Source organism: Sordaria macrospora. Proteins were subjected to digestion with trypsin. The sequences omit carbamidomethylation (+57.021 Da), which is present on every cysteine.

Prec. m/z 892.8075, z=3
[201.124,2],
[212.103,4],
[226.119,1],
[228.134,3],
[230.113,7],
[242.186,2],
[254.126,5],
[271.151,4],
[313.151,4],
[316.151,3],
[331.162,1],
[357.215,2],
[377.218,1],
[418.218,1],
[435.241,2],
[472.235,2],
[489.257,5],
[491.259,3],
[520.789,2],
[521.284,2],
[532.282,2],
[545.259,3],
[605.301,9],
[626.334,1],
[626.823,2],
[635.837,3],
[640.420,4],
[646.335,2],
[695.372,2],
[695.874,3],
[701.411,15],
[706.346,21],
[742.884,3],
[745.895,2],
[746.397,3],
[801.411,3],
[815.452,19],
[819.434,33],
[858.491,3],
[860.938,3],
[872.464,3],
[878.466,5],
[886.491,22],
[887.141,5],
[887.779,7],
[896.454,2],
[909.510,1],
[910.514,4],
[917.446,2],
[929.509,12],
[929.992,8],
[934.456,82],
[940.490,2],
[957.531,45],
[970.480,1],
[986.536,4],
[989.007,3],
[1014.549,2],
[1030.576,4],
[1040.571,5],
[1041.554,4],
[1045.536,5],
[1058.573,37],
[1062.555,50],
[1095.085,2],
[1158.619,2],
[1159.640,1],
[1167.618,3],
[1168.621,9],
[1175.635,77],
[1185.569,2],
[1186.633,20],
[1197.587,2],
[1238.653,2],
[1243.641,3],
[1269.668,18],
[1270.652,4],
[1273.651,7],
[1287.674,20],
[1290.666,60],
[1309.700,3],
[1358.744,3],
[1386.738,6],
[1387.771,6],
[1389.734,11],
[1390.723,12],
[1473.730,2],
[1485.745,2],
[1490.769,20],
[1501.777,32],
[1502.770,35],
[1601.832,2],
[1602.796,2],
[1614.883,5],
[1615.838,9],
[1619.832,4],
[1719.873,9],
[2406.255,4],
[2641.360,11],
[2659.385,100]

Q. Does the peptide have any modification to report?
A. No modification to report.

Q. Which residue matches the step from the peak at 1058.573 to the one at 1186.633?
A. Gap 128.060: glutamine (Q), residue mass 128.059.

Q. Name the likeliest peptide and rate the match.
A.
  NRFAVLNAATQTVDIKDLTNNTTR [good, 95%]

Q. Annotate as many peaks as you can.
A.
- 201.124: int. TV
- 212.103: int. TQ-H2O
- 228.134: int. LN
- 230.113: int. TQ
- 242.186: int. IK
- 254.126: b2-NH3
- 271.151: b2
- 313.151: int. TQT-H2O
- 316.151: int. TVD
- 331.162: int. TQT
- 357.215: int. DIK
- 377.218: y3
- 418.218: b3
- 435.241: b8-NH3(2+)
- 472.235: b4-NH3
- 489.257: b4
- 491.259: y4
- 520.789: b10-H2O(2+)
- 521.284: b10-NH3(2+)
- 605.301: y5
- 635.837: b12-NH3(2+)
- 695.372: y12(2+)
- 701.411: b6
- 706.346: y6
- 742.884: b14-NH3(2+)
- 745.895: y13(2+)
- 801.411: y7-H2O
- 815.452: b7
- 819.434: y7
- 858.491: a8
- 886.491: b8
- 887.141: prec-NH3(3+)
- 934.456: y8
- 940.490: b9-NH3
- 957.531: b9
- 1030.576: a10
- 1040.571: b10-H2O
- 1041.554: b10-NH3
- 1045.536: y9-NH3
- 1058.573: b10
- 1062.555: y9
- 1158.619: y10-NH3
- 1168.621: b11-H2O
- 1175.635: y10
- 1186.633: b11
- 1269.668: b12-H2O
- 1270.652: b12-NH3
- 1273.651: y11-NH3
- 1287.674: b12
- 1290.666: y11
- 1386.738: b13
- 1389.734: y12
- 1490.769: y13
- 1501.777: b14
- 1502.770: b14 13C
- 1601.832: y14-NH3
- 1719.873: y15
- 2406.255: y22

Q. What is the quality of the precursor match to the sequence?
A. Calculated m/z 892.8070 implies an error of +0.6 ppm.

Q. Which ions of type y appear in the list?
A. y3, y4, y5, y6, y7, y8, y9, y10, y11, y12, y13, y15 and y22.

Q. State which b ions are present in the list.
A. b2, b3, b4, b6, b7, b8, b9, b10, b11, b12, b13 and b14.

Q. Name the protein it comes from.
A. Coatomer subunit alpha (SMACR_03535, A0A8S8ZZB5), residues 434 to 457.